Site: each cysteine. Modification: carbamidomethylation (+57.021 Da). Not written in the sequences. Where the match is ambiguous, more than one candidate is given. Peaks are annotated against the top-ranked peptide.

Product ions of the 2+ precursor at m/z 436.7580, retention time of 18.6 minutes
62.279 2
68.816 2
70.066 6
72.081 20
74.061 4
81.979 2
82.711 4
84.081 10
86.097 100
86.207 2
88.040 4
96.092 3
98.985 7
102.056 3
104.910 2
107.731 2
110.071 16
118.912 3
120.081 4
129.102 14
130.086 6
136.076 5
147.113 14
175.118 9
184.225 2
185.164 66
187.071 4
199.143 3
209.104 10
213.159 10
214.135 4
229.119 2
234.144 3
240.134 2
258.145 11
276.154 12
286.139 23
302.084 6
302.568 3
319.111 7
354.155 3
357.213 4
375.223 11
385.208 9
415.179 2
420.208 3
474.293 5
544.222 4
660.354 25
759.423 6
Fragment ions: {"147.113": "y1 +K", "276.154": "y2 +E", "375.223": "y3 +V", "474.293": "y4 +V", "660.354": "y6 +GE", "759.423": "y7 +V", "213.159": "b2 +IV", "129.102": "y1-H2O", "130.086": "y1-NH3", "258.145": "y2-H2O", "357.213": "y3-H2O", "185.164": "a2", "187.071": "GE internal", "199.143": "VV internal", "229.119": "EV internal", "286.139": "VGE internal", "385.208": "VGEV internal", "72.081": "imm V", "84.081": "imm K-NH3", "86.097": "imm L/I", "102.056": "imm E"}
Rank 1: IVGEVVEK
Match confidence: 99%
Other possibilities: none found
Mods: none; Error: -0.0 ppm; Cleavages seen: 6 of 7; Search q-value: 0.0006; Protein match: Phosphoglycerate kinase (ASPBRDRAFT_121608, A0A1L9UQT3); Position in protein: 265-272; Species: Aspergillus brasiliensis; Order taken from the database: G3-E4

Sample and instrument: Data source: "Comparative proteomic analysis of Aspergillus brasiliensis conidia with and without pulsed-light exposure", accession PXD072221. Species: Aspergillus brasiliensis CBS 101740. Conditions of this sample: strain: CBS 101740; material: conidia; treatment: pulsed light; dose: 1.24 J/cm2. Proteolysis was carried out with trypsin. Analysis was carried out on Q Exactive HF.